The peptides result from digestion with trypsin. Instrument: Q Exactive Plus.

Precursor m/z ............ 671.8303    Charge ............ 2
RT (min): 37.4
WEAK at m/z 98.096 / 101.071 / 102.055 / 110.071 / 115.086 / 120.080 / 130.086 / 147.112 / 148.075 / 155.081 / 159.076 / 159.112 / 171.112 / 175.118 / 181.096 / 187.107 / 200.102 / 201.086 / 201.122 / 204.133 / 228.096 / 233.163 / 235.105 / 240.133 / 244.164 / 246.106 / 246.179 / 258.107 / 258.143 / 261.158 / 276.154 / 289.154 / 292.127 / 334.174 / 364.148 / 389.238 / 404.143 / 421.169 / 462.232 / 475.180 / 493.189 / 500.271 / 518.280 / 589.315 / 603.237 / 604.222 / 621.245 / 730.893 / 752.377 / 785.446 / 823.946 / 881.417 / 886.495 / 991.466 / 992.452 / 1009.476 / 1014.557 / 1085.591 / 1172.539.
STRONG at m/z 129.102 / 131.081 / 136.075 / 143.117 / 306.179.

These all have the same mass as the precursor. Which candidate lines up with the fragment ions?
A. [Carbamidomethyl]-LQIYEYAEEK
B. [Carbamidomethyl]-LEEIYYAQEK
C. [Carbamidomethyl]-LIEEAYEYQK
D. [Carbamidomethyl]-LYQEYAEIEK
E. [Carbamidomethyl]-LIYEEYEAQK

Choose D, [Carbamidomethyl]-LYQEYAEIEK. b and y ions matched to peaks: 4 for A, 4 for B, 3 for C, 12 for D and 3 for E.

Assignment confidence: fairly confident
Ion assignments:
ion	m/z
Imm-Q	101.071
Imm-E	102.055
y1-H2O	129.102
y1-NH3	130.086
Imm-Y	136.075
a1	143.117
y1	147.112
b1	171.112
internal-AE	201.086
internal-YA	235.105
internal-QE	258.107
y2-H2O	258.143
y2	276.154
internal-YQ	292.127
a2	306.179
b2	334.174
internal-EYA	364.148
y3	389.238
internal-YQE	421.169
b3	462.232
internal-EYAE	493.189
y4-H2O	500.271
y4	518.280
y5	589.315
y6	752.377
y7	881.417
y8-H2O	991.466
y8-NH3	992.452
y8	1009.476
y9	1172.539